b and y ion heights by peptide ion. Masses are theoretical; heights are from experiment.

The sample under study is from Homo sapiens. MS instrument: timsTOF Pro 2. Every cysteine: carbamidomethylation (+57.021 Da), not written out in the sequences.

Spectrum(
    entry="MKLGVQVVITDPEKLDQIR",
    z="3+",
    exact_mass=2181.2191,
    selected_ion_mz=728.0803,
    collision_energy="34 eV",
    mz_values=np.array([373.227, 386.737, 416.262, 430.248, 451.259, 499.785, 529.317, 531.289, 535.326, 557.299, 607.822, 641.365, 644.373, 657.375, 664.364, 756.444, 763.433, 772.468, 826.476, 827.462, 855.512, 876.996, 883.990, 905.507, 962.049, 968.596, 998.563, 1026.097, 1069.644, 1113.590, 1184.671, 1214.638, 1327.722, 1410.766, 1426.790, 1525.858]),
    intensity_values=np.array([100.0, 30.7, 18.1, 48.8, 37.0, 65.3, 48.8, 83.4, 20.5, 52.0, 43.3, 29.9, 23.6, 8.7, 41.7, 9.4, 37.8, 60.6, 56.7, 20.5, 77.9, 30.7, 9.4, 18.9, 95.3, 8.7, 43.3, 9.4, 32.3, 45.7, 22.0, 16.5, 32.3, 7.9, 18.9, 7.9]),
    ann=["b_3", "y_6^2", "y_3", "b_4", "y_7^2", "y_8^2", "b_5", "y_4", "b_10^2", "y_9^2", "y_10^2", "b_12^2", "y_5", "b_6", "y_11^2", "b_7", "y_13^2", "y_6", "b_15^2", "y_14^2", "b_8", "y_15^2", "b_16^2", "y_16^2", "y_17^2", "b_9", "y_8", "y_18^2", "b_10", "y_9", "b_11", "y_10", "y_11", "b_13", "y_12", "y_13"]
)

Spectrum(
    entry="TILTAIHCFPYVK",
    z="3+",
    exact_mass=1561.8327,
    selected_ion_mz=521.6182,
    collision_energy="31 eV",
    mz_values=np.array([246.181, 328.223, 409.245, 475.731, 500.308, 506.297, 567.792, 653.366, 674.858, 813.396, 950.455, 1134.576, 1235.624]),
    intensity_values=np.array([53.1, 64.6, 67.7, 74.0, 11.5, 35.4, 21.9, 12.5, 10.4, 62.5, 100.0, 24.0, 37.5]),
    ann=["y_2", "b_3", "y_3", "y_7^2", "b_5", "y_4", "y_9^2", "y_5", "y_11^2", "y_6", "y_7", "y_9", "y_10"]
)

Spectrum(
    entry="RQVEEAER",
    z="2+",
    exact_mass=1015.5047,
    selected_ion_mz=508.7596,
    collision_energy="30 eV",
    mz_values=np.array([285.167, 375.199, 504.241, 513.278, 642.321, 713.358, 732.352, 842.400, 860.411]),
    intensity_values=np.array([62.5, 43.8, 100.0, 15.6, 62.5, 87.5, 18.8, 85.9, 15.6]),
    ann=["b_2", "y_3", "y_4", "b_4", "b_5", "b_6", "y_6", "b_7", "y_7"]
)

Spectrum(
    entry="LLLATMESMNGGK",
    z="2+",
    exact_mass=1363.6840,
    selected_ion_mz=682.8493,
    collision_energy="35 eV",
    mz_values=np.array([227.175, 340.259, 375.199, 506.239, 593.271, 643.385, 722.314, 853.354, 954.402, 1025.439, 1138.523, 1251.607]),
    intensity_values=np.array([61.9, 47.6, 76.2, 45.2, 59.5, 59.5, 100.0, 27.4, 89.3, 76.2, 40.5, 50.0]),
    ann=["b_2", "b_3", "y_4", "y_5", "y_6", "b_6", "y_7", "y_8", "y_9", "y_10", "y_11", "y_12"]
)

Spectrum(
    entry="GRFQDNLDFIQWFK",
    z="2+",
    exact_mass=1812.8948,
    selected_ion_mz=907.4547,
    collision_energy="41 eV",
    mz_values=np.array([294.181, 480.261, 604.284, 608.319, 718.327, 721.403, 831.411, 868.472, 946.438, 1093.506, 1096.583, 1206.590, 1210.625, 1334.649, 1520.728, 1600.779, 1667.797]),
    intensity_values=np.array([92.3, 100.0, 96.1, 46.1, 48.1, 61.5, 55.8, 76.9, 61.5, 23.1, 23.1, 75.0, 92.3, 94.2, 63.5, 57.7, 44.2]),
    ann=["y_2", "y_3", "b_5", "y_4", "b_6", "y_5", "b_7", "y_6", "b_8", "b_9", "y_8", "b_10", "y_9", "b_11", "b_12", "y_12", "b_13"]
)

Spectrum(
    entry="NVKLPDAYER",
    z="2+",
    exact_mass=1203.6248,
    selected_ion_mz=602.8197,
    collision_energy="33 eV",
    mz_values=np.array([342.214, 455.298, 538.262, 653.289, 750.342, 863.426, 991.521]),
    intensity_values=np.array([13.3, 37.2, 43.6, 6.9, 100.0, 54.2, 10.6]),
    ann=["b_3", "b_4", "y_4", "y_5", "y_6", "y_7", "y_8"]
)

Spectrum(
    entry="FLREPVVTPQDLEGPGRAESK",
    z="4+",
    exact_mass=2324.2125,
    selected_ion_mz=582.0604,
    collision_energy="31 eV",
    mz_values=np.array([322.182, 363.187, 417.261, 434.225, 522.278, 546.303, 579.791, 643.356, 643.820, 647.347, 692.347, 742.425, 742.871, 744.400, 801.421, 841.493, 930.464, 942.541, 1043.548, 1158.575, 1286.634]),
    intensity_values=np.array([87.2, 36.0, 60.4, 31.4, 62.8, 15.1, 89.6, 60.4, 32.6, 84.9, 100.0, 59.3, 27.9, 44.2, 12.8, 46.5, 65.1, 95.4, 15.1, 46.5, 11.6]),
    ann=["b_5^2", "y_3", "b_3", "y_4", "y_10^2", "b_4", "y_11^2", "b_5", "y_12^2", "y_6", "y_13^2", "b_6", "y_14^2", "y_7", "y_8", "b_7", "y_9", "b_8", "y_10", "y_11", "y_12"]
)

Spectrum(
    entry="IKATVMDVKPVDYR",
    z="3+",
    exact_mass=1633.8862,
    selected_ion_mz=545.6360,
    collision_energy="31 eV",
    mz_values=np.array([325.169, 338.182, 389.216, 453.209, 513.340, 552.278, 561.784, 644.380, 649.330, 661.842, 697.361, 777.425, 876.494, 991.521, 1122.561]),
    intensity_values=np.array([54.1, 100.0, 50.0, 9.7, 45.2, 46.0, 34.7, 25.0, 45.2, 8.9, 25.0, 37.9, 18.5, 50.0, 43.6]),
    ann=["y_5^2", "y_2", "y_6^2", "y_3", "b_5", "y_4", "y_9^2", "b_6", "y_5", "y_11^2", "y_12^2", "y_6", "y_7", "y_8", "y_9"]
)